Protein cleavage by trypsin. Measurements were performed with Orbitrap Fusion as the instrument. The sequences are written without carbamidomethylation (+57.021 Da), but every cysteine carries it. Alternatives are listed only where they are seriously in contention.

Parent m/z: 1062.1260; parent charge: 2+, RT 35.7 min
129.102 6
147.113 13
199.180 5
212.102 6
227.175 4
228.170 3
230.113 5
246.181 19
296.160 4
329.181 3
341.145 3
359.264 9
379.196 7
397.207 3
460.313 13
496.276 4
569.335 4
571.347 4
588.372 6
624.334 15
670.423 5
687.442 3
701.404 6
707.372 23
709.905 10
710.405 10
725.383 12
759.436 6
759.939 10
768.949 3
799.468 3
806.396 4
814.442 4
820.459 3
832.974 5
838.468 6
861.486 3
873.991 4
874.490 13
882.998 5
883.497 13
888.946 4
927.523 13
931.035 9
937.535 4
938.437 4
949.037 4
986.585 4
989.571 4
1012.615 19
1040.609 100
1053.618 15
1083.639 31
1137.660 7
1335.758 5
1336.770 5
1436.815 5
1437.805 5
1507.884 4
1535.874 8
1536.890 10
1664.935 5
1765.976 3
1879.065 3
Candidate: LISSLREQLPPTTVQTIVK [0.99]
Mods: none; Chemical formula: C95H167N25O29; Monoisotopic mass: 2122.2362 Da; Precursor error: +0.6 ppm; Share of listed intensity explained: 77%; Bonds covered: 13 of 18; From protein: Kinesin-like protein KIF1C (KIF1C, O43896); Residues: 691-709; Measured neutral mass: 2122.237 Da; Order not fixed by the main ion series: S3-R6, P11-T12
Ion assignments: y(1) 147.113 | y(2) 246.181 | y(3) 359.264 | y(4) 460.313 | y(5) 588.372 | y(6) 687.442 | y(9) 986.585 | y(10) 1083.639 | y(17)^2 949.037 | b(2) 227.175 | b(6) 670.423 | b(7) 799.468 | b(8) 927.523 | b(9) 1040.609 | b(10) 1137.660 | b(10)^2 569.335 | b(12) 1335.758 | b(13) 1436.815 | b(14) 1535.874 | b(16)^2 882.998 | y(1)-18 129.102 | y(2)-18 228.170 | y(5)-17 571.347 | y(17)-18 1879.065 | b(13)-18^2 709.905 | b(14)-18^2 759.436 | b(16)-18^2 873.991 | b(16)-17^2 874.490 | a(2) 199.180 | a(9) 1012.615 | a(14) 1507.884 | precursor-17^2 1053.618 | int(QT-18) 212.102 | int(QT) 230.113 | int(PPT) 296.160 | int(TVQ) 329.181 | int(PPTT) 397.207 | int(PPTTV) 496.276 | int(PPTTVQ) 624.334 | b(13)-18^2 isotope 710.405 | b(14)-18^2 isotope 759.939 | b(12) isotope 1336.770 | b(14) isotope 1536.890